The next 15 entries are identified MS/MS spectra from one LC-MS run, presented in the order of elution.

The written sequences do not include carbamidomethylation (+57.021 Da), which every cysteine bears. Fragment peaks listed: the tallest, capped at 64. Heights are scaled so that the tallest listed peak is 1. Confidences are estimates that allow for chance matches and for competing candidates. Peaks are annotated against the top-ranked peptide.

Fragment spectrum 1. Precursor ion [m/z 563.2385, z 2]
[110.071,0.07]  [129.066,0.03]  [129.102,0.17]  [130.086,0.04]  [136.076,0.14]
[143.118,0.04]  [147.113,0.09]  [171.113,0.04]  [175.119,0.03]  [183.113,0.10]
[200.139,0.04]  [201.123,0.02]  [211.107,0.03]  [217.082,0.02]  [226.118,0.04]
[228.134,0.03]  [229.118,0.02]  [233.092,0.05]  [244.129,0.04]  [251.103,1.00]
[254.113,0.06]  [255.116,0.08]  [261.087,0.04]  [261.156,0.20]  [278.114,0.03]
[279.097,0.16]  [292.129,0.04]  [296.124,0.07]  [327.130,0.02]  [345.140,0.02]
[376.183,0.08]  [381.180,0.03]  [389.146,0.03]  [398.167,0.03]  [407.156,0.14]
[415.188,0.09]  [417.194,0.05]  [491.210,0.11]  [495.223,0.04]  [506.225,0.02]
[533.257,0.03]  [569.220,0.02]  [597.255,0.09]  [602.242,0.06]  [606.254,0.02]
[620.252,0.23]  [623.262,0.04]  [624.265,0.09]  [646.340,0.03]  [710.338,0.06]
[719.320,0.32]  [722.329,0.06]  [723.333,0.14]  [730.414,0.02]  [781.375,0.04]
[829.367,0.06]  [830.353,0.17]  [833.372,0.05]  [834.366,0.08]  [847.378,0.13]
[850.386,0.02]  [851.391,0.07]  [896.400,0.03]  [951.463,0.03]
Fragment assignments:
y1-H2O 129.102
y1-NH3 130.086
immonium Y 136.076
y1 147.113
QV-CO internal 200.139
VE-CO internal 201.123
VE-H2O internal 211.107
QV internal 228.134
VE internal 229.118
y2-NH3 244.129
a2 251.103
b2-H2O 261.087
y2 261.156
b2 279.097
YQ internal 292.129
y3 376.183
b3-H2O 389.146
b3 407.156
y7-H2O²⁺ 415.188
y4 491.210
b4 506.225
y5-H2O 602.242
y5 620.252
y6 719.320
y7-H2O 829.367
y7-NH3 830.353
y7 847.378
Best candidate: DYQVEDDNK [0.99]
Formula: C46H68N12O21
Bonds covered: 7 of 8
Precursor neutral mass: 1124.462 Da
Order not shown by the fragments: D1-Y2
Probably mixed in: AGTDAITDSM[+15.9949]K/2 at m/z 563.26, with b2 129.066, b4 345.140, y3 381.180, y5 597.255, y6 710.338, y7 781.375, y8 896.400

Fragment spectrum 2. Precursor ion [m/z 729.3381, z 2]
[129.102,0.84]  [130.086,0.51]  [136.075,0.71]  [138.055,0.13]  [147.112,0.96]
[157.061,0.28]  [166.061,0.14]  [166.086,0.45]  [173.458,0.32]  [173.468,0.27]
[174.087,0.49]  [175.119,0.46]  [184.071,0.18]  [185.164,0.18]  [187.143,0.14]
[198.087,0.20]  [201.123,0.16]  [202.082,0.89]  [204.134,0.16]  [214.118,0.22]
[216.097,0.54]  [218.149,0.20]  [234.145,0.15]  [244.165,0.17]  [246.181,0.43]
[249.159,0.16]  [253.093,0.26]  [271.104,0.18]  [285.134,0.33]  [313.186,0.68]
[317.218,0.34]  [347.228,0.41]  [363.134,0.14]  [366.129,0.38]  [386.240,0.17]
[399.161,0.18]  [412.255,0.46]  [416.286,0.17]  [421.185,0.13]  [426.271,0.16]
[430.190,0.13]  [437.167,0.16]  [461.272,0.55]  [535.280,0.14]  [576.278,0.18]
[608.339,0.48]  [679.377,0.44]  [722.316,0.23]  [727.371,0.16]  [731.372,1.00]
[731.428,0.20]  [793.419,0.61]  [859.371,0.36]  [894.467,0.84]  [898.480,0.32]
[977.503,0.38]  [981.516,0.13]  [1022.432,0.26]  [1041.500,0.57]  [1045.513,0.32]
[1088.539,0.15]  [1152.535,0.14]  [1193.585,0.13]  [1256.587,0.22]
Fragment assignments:
y1-H2O 129.102
y1-NH3 130.086
y1 147.112
a2 174.087
b2-H2O 184.071
b2 202.082
y2 246.181
b3-H2O 271.104
y3 347.228
SQM[+15.9949] internal 363.134
b4-H2O 399.161
y4 461.272
y10-H2O²⁺ 576.278
y5 608.339
y6 679.377
y7 793.419
y8 894.467
y9-CH4SO 977.503
y9 1041.500
y10-NH3 1152.535
y11 1256.587
Best candidate: NSSQM[+15.9949]TNAFNTVK [0.99]
Formula: C59H96N18O23S
Bonds covered: 10 of 12
Precursor neutral mass: 1456.662 Da
Order not shown by the fragments: N1-S2, S3-Q4

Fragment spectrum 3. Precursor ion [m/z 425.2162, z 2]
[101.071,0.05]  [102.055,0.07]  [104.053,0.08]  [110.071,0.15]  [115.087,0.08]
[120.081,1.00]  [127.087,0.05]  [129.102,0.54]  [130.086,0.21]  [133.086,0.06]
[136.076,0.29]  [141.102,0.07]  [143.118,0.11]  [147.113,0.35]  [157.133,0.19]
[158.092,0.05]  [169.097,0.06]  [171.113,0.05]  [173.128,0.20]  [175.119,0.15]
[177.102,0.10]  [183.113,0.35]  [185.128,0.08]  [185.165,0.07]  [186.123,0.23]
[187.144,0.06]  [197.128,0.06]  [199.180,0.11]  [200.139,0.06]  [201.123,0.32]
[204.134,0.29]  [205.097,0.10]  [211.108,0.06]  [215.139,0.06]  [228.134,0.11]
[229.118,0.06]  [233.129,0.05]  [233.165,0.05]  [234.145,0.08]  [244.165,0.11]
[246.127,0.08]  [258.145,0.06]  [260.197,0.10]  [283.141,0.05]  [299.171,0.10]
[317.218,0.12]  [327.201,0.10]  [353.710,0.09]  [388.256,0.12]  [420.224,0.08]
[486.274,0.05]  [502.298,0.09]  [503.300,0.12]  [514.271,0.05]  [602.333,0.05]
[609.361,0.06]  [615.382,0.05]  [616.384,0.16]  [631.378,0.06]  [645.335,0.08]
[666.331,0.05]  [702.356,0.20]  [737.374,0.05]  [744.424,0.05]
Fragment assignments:
immonium F 120.081
y1-H2O 129.102
y1-NH3 130.086
y1 147.113
a2 177.102
b2 205.097
y2 234.145
GGPA internal 283.141
y3 420.224
y6 645.335
y7 702.356
Best candidate: FGGPAWSK [0.99]
Formula: C41H56N10O10
Bonds covered: 5 of 7
Precursor neutral mass: 848.418 Da
Order not shown by the fragments: G3-A5

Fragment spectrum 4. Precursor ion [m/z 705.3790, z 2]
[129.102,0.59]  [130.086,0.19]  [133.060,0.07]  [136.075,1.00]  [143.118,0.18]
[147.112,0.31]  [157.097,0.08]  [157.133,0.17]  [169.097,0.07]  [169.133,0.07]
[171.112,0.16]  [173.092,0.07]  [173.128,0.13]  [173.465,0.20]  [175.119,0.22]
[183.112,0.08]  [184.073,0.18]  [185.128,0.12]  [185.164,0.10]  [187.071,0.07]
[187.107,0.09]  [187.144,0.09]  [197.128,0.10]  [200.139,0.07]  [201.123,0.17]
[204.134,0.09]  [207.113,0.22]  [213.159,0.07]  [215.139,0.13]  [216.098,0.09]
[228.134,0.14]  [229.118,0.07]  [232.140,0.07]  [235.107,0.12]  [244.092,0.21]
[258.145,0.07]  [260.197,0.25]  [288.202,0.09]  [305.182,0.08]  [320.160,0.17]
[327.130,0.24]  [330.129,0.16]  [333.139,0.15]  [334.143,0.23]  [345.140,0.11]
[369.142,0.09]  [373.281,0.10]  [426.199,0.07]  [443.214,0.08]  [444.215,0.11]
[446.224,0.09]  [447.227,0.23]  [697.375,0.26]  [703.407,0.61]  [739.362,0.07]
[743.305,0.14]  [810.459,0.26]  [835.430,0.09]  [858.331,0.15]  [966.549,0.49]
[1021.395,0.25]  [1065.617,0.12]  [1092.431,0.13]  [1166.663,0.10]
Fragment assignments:
y1 175.119
a2 216.098
y2 232.140
b2 244.092
TVG internal 258.145
b3-H2O 327.130
b3 345.140
b4-H2O 426.199
y7 697.375
y8 810.459
y10 966.549
y11 1065.617
y12 1166.663
Best candidate: DQTVGVIGTGHIGR [0.99]
Formula: C59H100N20O20
Bonds covered: 7 of 13
Precursor neutral mass: 1408.743 Da
Order not shown by the fragments: D1-Q2, G5-V6, G8-I12

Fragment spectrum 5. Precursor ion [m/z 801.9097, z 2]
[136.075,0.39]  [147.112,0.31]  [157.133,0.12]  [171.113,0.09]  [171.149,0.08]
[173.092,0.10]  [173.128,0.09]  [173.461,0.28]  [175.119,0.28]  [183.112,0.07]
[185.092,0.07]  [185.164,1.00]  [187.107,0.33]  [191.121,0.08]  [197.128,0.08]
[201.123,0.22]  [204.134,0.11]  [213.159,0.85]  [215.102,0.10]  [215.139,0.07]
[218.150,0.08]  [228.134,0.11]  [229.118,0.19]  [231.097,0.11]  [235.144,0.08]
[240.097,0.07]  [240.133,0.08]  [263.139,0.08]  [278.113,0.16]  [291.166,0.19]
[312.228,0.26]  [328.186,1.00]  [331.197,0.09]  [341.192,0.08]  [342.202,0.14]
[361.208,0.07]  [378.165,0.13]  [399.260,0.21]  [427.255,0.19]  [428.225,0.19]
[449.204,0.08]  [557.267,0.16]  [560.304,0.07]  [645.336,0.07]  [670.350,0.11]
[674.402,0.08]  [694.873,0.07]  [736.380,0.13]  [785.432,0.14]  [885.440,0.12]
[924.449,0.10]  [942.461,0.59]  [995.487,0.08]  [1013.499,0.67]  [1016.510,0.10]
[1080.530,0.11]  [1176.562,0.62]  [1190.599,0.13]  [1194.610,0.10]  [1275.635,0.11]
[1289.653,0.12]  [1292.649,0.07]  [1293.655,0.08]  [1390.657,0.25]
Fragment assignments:
immonium Y 136.075
y1 147.112
a2 185.164
DV-CO internal 187.107
ID-CO internal 201.123
b2 213.159
DV internal 215.102
ID internal 229.118
VY-CO internal 235.144
VY internal 263.139
b3 328.186
y3 341.192
DVY internal 378.165
a4 399.260
b4 427.255
y4 428.225
DVYA internal 449.204
y5 557.267
y6 670.350
y8 885.440
y9-H2O 924.449
y9 942.461
y10-H2O 995.487
y10 1013.499
y11 1176.562
y12 1275.635
y13 1390.657
Best candidate: VIDVYAGSQIESGHK [0.99]
Formula: C70H111N19O24
Bonds covered: 11 of 14
Precursor neutral mass: 1601.805 Da
Order not shown by the fragments: V1-I2, S8-Q9, G13-H14

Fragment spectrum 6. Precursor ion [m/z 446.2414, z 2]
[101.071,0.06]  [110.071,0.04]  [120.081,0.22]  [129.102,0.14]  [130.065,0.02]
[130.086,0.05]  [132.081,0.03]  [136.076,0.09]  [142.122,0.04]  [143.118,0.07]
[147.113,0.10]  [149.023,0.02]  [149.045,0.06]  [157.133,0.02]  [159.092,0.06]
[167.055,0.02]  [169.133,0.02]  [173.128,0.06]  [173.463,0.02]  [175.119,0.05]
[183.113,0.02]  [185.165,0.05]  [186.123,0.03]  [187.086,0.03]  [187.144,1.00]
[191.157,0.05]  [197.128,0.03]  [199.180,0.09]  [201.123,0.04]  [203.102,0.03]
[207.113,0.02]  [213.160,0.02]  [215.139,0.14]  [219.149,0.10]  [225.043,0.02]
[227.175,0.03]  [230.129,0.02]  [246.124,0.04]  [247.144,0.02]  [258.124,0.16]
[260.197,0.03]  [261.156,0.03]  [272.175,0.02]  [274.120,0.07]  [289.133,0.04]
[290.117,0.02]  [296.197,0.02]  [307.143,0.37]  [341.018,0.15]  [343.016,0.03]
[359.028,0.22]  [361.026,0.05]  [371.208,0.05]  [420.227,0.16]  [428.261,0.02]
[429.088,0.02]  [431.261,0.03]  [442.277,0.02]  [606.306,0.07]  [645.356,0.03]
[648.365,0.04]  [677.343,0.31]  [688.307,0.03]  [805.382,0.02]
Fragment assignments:
y1-H2O 129.102
y1-NH3 130.086
y1 147.113
immonium W 159.092
a2 187.144
b2-H2O 197.128
b2 215.139
AW-CO internal 230.129
AW internal 258.124
IC internal 274.120
y2-H2O 289.133
y2-NH3 290.117
y2 307.143
IAW internal 371.208
y3 420.227
y4 606.306
y5 677.343
Best candidate: TIAWICK [0.99]
Formula: C41H66N10O10S
Bonds covered: 5 of 6
Precursor neutral mass: 890.468 Da
Order not shown by the fragments: T1-I2

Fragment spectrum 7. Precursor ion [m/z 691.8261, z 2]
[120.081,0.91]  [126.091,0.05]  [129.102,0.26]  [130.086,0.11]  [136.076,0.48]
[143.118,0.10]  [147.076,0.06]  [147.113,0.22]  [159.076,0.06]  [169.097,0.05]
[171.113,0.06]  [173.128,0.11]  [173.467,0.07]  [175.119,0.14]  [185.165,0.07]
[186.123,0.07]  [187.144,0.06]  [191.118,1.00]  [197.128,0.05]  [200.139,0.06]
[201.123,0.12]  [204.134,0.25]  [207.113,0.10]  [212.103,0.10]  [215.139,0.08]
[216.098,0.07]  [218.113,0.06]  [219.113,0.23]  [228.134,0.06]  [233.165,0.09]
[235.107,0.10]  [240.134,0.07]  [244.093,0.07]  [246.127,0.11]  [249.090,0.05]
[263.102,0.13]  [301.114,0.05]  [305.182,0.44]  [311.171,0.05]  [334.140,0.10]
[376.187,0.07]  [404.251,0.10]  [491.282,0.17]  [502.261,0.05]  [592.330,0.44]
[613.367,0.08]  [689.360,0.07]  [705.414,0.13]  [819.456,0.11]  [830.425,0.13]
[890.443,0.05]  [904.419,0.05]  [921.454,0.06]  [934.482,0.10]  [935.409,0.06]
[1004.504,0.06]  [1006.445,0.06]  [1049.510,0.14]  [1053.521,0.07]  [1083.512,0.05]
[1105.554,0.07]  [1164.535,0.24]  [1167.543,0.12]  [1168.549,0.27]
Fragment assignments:
immonium F 120.081
y1-H2O 129.102
y1-NH3 130.086
y1 147.113
TG internal 159.076
VT-CO internal 173.128
y2-H2O 186.123
IT-CO internal 187.144
a2 191.118
IT-H2O internal 197.128
NI-CO internal 200.139
VT internal 201.123
y2 204.134
IT internal 215.139
b2 219.113
NI internal 228.134
FD-CO internal 235.107
FD internal 263.102
y3 305.182
b3 334.140
y4 404.251
y5 491.282
y6 592.330
y7 705.414
y8 819.456
y9 934.482
y10 1049.510
y11 1164.535
Best candidate: AFDDDNITSVTGK [0.99]
Formula: C58H91N15O24
Bonds covered: 11 of 12
Precursor neutral mass: 1381.638 Da
Order not shown by the fragments: A1-F2

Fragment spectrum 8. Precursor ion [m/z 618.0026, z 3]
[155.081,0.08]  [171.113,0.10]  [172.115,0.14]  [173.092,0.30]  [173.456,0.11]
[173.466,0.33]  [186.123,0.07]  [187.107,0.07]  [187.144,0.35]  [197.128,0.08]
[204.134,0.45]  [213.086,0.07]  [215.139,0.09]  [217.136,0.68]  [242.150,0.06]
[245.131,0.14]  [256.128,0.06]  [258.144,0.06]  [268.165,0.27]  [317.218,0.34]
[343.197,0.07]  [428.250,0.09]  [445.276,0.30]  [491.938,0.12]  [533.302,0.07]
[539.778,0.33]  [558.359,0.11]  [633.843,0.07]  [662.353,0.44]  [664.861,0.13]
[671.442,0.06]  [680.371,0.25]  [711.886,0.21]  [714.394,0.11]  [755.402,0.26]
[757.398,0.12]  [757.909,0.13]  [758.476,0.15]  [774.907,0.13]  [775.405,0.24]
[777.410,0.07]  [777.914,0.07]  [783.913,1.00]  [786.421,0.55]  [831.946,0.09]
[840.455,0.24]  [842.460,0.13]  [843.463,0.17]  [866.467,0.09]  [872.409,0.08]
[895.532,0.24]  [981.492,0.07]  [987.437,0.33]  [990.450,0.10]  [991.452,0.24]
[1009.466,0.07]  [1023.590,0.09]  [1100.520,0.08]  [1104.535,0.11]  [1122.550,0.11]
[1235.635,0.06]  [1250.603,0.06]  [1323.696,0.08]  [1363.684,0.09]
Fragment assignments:
b2-H2O 155.081
IG internal 171.113
b2 173.092
y2-H2O 186.123
y2-NH3 187.107
TI-CO internal 187.144
TI-H2O internal 197.128
y2 204.134
TI internal 215.139
IQ internal 242.150
IGS internal 258.144
b3-H2O 268.165
y3 317.218
b4 343.197
y4-NH3 428.250
y4 445.276
y5 558.359
y11²⁺ 633.843
y12²⁺ 662.353
y6 671.442
y13²⁺ 711.886
y14²⁺ 755.402
y7 758.476
y15-H2O²⁺ 774.907
y15-NH3²⁺ 775.405
y15²⁺ 783.913
y16-NH3²⁺ 831.946
y16²⁺ 840.455
y8 895.532
y9 1023.590
y12 1323.696
Best candidate: ATIGSVGNEQHSLIQLGK [0.99]
Formula: C79H134N24O27
Bonds covered: 14 of 17
Precursor neutral mass: 1850.986 Da
Order not shown by the fragments: A1-T2, N8-E9, G17-K18

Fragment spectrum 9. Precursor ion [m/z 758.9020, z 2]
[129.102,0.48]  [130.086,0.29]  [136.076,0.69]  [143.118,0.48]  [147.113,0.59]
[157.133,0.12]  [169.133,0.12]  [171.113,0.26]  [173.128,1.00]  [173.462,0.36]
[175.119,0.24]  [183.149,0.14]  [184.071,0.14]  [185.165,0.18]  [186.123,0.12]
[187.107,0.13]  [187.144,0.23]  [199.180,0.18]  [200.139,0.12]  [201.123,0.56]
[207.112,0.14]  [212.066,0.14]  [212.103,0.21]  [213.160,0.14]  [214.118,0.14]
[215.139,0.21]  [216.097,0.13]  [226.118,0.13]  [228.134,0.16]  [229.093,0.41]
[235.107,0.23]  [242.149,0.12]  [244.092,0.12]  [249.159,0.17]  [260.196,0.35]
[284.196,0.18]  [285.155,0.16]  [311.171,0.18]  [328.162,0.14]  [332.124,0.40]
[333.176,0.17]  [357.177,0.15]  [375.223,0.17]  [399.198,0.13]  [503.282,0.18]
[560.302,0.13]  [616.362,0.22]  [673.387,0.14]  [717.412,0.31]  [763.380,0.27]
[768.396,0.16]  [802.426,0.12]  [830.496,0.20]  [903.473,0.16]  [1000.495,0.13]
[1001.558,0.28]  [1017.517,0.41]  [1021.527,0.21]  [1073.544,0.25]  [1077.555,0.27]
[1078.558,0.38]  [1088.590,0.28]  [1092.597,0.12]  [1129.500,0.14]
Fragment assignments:
y1-H2O 129.102
y1-NH3 130.086
y1 147.113
a2 173.128
b2 201.123
y2 260.196
GNL internal 285.155
LQD internal 357.177
y3 375.223
y4 503.282
y5 616.362
y6 717.412
y7 830.496
y9 1001.558
y10 1088.590
Best candidate: SLNNSGNLTLQDIK [0.99]
Formula: C63H109N19O24
Bonds covered: 10 of 13
Precursor neutral mass: 1515.789 Da
Order not shown by the fragments: S1-L2, G6-N7

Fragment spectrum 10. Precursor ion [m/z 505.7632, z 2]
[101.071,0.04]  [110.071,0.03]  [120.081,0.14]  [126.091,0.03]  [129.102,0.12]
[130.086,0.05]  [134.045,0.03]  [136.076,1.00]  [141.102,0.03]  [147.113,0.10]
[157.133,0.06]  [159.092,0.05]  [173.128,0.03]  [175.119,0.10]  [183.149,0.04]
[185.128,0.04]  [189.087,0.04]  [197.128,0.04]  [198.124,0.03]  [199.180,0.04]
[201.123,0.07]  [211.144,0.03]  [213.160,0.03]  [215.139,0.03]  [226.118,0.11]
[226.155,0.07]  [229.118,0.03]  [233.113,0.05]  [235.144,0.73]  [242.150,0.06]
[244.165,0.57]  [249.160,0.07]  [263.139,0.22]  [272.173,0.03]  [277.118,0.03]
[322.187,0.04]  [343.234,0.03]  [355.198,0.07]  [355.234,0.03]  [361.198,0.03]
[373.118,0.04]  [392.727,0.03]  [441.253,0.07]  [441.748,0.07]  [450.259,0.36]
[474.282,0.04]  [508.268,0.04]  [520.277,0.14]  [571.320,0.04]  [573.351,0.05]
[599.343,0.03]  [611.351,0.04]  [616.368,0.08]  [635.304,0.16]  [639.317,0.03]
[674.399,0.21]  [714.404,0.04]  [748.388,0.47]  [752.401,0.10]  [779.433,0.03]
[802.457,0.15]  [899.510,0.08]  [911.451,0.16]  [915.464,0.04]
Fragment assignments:
immonium F 120.081
y1-H2O 129.102
y1-NH3 130.086
immonium Y 136.076
y1 147.113
LD-CO internal 201.123
y2-H2O 226.155
LD internal 229.118
a2 235.144
y2 244.165
b2 263.139
FE internal 277.118
y3-H2O 355.198
y4 520.277
y5 635.304
y6 748.388
y7 911.451
Best candidate: VYLDFEPK [0.99]
Formula: C49H71N9O14
Bonds covered: 6 of 7
Precursor neutral mass: 1009.512 Da
Order not shown by the fragments: F5-E6

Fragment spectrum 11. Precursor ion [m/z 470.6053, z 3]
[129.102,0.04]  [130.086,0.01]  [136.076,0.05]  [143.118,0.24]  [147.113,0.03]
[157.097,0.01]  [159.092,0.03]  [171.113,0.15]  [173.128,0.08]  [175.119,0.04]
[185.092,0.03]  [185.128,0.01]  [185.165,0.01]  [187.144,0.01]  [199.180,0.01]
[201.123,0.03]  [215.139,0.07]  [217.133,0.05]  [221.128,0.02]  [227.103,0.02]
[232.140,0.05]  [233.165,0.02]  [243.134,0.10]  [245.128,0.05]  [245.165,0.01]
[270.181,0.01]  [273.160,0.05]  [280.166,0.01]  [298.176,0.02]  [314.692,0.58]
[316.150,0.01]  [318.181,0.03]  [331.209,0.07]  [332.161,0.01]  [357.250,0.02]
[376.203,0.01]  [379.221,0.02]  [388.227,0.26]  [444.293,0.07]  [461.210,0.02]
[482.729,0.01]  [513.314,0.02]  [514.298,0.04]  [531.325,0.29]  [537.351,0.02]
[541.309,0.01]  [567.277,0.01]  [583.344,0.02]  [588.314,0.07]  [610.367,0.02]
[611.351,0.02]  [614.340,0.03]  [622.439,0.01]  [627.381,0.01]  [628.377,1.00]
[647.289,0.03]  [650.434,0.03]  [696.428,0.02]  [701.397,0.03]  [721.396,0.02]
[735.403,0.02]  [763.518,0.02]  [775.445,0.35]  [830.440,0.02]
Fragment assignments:
immonium W 159.092
y1 175.119
a2 185.165
y2 232.140
y4 461.210
b5 537.351
a6 622.439
y5 647.289
b6 650.434
b7 763.518
Best candidate: VIRPAILWNDGR [0.90]
Formula: C64H104N20O16
Bonds covered: 6 of 11
Precursor neutral mass: 1408.794 Da
Order not shown by the fragments: V1-A5, N9-D10

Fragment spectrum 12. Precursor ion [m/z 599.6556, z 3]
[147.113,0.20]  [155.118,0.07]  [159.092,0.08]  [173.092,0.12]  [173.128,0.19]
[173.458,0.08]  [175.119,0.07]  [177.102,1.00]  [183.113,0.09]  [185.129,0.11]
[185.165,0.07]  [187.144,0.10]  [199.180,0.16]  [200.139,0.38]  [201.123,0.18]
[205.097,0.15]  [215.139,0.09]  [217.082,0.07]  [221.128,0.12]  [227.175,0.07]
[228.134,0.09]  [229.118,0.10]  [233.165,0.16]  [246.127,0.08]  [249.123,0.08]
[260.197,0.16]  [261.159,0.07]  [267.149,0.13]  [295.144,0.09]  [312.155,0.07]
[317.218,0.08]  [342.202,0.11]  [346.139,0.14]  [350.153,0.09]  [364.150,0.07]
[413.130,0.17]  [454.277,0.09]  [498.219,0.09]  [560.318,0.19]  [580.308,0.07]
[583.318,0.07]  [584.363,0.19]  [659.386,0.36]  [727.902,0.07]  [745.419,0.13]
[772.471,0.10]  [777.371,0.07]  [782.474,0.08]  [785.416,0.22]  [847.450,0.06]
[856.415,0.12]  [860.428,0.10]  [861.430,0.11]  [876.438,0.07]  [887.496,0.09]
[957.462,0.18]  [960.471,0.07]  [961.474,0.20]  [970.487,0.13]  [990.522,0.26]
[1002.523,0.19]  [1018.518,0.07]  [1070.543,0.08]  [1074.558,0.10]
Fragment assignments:
y1 147.113
a2 200.139
b2 228.134
y2 260.197
y13²⁺ 727.902
y14²⁺ 785.416
y8-NH3 876.438
y9 990.522
Best candidate: NLDTLLHPQFDATALK [0.90]
Formula: C81H129N21O25
Bonds covered: 5 of 15
Precursor neutral mass: 1795.945 Da
Order not shown by the fragments: N1-L2, T4-H7, P8-A14

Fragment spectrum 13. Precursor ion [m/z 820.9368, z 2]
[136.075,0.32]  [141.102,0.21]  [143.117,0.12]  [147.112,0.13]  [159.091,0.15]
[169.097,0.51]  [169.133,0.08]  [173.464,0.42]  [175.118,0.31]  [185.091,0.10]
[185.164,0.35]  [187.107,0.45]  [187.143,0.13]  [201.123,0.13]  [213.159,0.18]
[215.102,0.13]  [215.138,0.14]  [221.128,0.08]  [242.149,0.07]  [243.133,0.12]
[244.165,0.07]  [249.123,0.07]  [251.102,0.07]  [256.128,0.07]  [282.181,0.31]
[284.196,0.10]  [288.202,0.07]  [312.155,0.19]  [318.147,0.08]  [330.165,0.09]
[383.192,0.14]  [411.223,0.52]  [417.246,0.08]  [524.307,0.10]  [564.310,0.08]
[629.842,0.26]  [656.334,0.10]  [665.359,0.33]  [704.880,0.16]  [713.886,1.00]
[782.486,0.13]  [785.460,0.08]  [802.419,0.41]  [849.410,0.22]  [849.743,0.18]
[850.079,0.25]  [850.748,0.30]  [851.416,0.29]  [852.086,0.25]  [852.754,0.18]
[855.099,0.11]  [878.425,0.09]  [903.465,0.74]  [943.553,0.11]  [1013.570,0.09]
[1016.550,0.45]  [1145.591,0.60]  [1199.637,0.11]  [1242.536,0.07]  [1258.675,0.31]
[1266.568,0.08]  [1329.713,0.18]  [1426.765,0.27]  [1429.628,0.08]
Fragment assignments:
PA-CO internal 141.102
PA internal 169.097
y1 175.118
a2 187.107
IT-CO internal 187.143
b2 215.102
IT internal 215.138
TF-CO internal 221.128
LE internal 243.133
TF internal 249.123
PAL internal 282.181
b3 312.155
b4 383.192
PALE internal 411.223
y3 417.246
PALEI internal 524.307
y4 564.310
y10²⁺ 629.842
y5 665.359
y12-H2O²⁺ 704.880
y12²⁺ 713.886
y6 802.419
y7 903.465
y8 1016.550
y9 1145.591
y10 1258.675
y11 1329.713
y12 1426.765
Best candidate: DVPALEITHTFLER [0.99]
Formula: C74H117N19O23
Bonds covered: 11 of 13
Precursor neutral mass: 1639.859 Da
Order not shown by the fragments: D1-V2, L12-E13

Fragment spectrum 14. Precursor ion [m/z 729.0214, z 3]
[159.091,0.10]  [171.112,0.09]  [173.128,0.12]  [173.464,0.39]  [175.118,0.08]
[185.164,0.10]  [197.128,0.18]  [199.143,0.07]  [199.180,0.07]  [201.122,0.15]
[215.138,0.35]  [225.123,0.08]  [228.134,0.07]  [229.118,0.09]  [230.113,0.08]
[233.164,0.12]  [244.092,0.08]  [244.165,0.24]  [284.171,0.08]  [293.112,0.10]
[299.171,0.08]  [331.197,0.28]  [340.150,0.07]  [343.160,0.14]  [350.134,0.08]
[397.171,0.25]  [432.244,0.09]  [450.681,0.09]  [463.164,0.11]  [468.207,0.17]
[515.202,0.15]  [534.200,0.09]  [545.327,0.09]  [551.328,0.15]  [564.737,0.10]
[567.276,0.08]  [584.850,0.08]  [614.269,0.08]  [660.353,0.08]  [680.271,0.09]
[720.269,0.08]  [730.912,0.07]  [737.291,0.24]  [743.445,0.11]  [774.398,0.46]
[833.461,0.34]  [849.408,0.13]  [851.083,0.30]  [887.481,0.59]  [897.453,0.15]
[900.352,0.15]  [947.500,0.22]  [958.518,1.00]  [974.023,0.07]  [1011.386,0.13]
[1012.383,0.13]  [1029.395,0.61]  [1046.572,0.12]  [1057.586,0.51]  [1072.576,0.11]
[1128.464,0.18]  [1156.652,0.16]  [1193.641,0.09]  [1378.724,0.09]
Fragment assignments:
VA internal 171.112
LT-H2O internal 197.128
VV internal 199.143
EV-CO internal 201.122
LT internal 215.138
IN internal 228.134
EV internal 229.118
y2 244.165
YE internal 293.112
AIN internal 299.171
y3 331.197
IND internal 343.160
EGY internal 350.134
y4 432.244
b4-NH3 463.164
b5-NH3 534.200
y5 545.327
y6 660.353
b6 680.271
b7-NH3 720.269
b7 737.291
y7 774.398
y8 887.481
b8 900.352
y9 958.518
b9-H2O 1011.386
b9-H2O M+1 1012.383
b9 1029.395
y10 1057.586
b10 1128.464
y11 1156.652
Best candidate: QM[+15.9949]FGAEGYEVVAINDLTSPK [0.99]
Formula: C96H149N23O33S
Bonds covered: 13 of 19
Precursor neutral mass: 2184.042 Da
Order not shown by the fragments: Q1-E6, P19-K20

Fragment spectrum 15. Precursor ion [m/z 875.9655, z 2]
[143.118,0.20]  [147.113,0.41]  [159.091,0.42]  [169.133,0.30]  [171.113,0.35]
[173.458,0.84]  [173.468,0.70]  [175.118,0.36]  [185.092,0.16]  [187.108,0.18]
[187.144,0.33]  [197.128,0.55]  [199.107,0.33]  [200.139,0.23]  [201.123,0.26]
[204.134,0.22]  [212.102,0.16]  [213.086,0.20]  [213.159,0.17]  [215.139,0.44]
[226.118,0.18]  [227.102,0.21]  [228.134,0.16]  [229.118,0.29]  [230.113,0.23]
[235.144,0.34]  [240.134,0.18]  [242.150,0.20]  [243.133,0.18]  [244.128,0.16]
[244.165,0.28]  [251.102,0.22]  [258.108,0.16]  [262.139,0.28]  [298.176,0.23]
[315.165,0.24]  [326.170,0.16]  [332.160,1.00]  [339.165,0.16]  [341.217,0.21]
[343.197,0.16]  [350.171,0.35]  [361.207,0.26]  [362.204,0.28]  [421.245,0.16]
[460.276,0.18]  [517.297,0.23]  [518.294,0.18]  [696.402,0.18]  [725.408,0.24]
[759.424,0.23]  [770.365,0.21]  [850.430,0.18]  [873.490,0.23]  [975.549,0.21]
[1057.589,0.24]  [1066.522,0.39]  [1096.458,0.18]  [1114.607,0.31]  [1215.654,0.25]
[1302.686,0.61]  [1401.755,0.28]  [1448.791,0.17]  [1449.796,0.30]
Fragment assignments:
y1 147.113
b2 187.108
y2 204.134
GAL internal 242.150
y3-H2O 315.165
b3-H2O 332.160
b3 350.171
y5 517.297
y7 759.424
y11 1057.589
y12 1114.607
y13 1215.654
y14 1302.686
y15 1401.755
Best candidate: VSYVSTGGGALLEAIEGK [0.99]
Formula: C77H127N19O27
Bonds covered: 10 of 17
Precursor neutral mass: 1749.916 Da
Order not shown by the fragments: V1-S2, G8-L11, L12-E13, A14-E16

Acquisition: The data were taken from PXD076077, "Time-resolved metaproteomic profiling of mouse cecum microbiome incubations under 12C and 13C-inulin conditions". Peptides were produced with trypsin as the protease. Fragmentation: HCD; instrument: Orbitrap Fusion.